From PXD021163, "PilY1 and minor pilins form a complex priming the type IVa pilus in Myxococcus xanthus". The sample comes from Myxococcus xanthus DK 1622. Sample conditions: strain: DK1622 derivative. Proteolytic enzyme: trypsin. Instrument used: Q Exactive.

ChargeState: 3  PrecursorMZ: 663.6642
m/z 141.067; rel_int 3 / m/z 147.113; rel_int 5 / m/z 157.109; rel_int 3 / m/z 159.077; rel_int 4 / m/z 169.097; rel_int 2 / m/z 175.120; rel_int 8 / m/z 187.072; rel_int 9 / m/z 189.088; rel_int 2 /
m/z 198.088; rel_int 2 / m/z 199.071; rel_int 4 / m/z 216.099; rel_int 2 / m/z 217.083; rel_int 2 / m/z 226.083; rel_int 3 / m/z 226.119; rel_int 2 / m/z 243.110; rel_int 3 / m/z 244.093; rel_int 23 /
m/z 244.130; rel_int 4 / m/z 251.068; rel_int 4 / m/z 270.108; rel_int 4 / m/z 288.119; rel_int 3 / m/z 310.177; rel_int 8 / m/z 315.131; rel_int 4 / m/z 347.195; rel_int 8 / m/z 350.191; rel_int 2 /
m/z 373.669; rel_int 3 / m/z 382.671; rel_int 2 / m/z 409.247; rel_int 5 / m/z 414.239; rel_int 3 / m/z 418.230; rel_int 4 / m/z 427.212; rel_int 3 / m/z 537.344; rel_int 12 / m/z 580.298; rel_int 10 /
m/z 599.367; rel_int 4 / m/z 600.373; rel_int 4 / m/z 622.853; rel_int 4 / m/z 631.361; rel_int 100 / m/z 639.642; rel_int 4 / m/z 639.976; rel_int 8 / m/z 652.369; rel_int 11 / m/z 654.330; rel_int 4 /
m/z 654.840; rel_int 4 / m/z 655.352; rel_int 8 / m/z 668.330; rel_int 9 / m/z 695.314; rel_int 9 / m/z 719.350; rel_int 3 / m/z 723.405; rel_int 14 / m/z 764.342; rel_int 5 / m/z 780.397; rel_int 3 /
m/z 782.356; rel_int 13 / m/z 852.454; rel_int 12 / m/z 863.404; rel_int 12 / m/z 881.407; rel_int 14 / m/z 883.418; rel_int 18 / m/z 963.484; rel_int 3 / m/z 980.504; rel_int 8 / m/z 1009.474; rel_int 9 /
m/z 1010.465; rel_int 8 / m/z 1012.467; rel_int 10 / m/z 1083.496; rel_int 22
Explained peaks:
mz,ion
881.407,b9
723.405,y6
782.356,b8
852.454,y7
537.344,y4
863.404,b9-H2O
652.369,y5
1009.474,b10
187.072,b2
695.314,b7
310.177,y2
980.504,y8
147.113,y1
764.342,b8-H2O
409.247,y3
270.108,b3-H2O
159.077,a2
244.130,TAA internal
780.397,y13^2
288.119,b3
963.484,y8-NH3
414.239,AN(deam)KV internal
382.671,b8-H2O^2
226.119,TAA-H2O internal
Likeliest peptide: ADTAAHQSVQQEAN(deam)KVYK
Posterior probability: 0.80
Other candidates: nothing close
Measured neutral mass: 1987.971 Da